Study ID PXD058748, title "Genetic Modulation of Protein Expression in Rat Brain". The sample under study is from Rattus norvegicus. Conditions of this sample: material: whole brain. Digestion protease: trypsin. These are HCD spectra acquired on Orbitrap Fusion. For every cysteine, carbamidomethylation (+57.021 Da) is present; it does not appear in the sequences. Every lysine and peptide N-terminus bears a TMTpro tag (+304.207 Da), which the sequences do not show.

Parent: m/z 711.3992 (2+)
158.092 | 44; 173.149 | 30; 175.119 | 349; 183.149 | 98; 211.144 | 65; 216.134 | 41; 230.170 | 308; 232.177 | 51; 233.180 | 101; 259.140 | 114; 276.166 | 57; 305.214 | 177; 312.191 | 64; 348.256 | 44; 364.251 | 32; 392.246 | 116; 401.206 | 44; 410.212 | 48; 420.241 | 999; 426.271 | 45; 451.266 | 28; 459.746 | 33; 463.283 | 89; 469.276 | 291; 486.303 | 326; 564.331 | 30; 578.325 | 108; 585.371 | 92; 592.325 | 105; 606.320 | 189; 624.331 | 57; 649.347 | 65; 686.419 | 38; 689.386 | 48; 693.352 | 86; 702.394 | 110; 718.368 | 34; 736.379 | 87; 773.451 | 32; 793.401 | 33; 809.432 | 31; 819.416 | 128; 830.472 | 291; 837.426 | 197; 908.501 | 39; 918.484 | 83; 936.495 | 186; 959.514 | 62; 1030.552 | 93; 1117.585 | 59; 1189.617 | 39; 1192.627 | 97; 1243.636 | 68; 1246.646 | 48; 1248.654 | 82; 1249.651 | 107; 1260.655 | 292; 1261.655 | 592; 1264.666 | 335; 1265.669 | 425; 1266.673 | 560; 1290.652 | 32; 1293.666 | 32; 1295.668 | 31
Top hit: SAEGSTVPLTR
Estimated confidence: confident, 99%
Molecular formula: C54[13C]7H105N15[15N]2O21 | Monoisotopic mass: 1420.7846 Da
Peak identities:
ion	m/z
y1	175.119
y2	276.166
y4	486.303
y5	585.371
y6	686.419
y7	773.451
y8	830.472
y9	959.514
y10	1030.552
b1	392.246
b2	463.283
b3	592.325
b4	649.347
b5	736.379
b6	837.426
b7	936.495
y1-NH3	158.092
y2-NH3	259.140
y4-NH3	469.276
b5-H2O	718.368
b6-H2O	819.416
b7-H2O	918.484
a1	364.251
a3	564.331
a6	809.432
a7	908.501
prec-H2O++	702.394
internal PLT	312.191
cleaved tag	305.214